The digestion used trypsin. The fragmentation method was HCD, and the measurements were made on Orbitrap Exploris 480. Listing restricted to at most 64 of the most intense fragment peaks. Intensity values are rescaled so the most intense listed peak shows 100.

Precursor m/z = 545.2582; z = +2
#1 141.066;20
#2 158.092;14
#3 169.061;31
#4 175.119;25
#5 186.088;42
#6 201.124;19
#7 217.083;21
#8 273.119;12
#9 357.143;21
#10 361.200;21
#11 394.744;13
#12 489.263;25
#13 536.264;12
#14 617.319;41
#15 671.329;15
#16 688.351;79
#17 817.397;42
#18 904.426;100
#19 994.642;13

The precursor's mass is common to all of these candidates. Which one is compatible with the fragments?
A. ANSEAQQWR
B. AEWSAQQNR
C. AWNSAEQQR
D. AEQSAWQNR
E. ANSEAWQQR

A

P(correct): 0.99
Assigned peaks: 158.092 a2; 169.061 b2-NH3; 175.119 y1; 186.088 b2; 217.083 internal-SE; 273.119 b3; 361.200 y2; 489.263 y3; 617.319 y4; 671.329 y5-NH3; 688.351 y5; 817.397 y6; 904.426 y7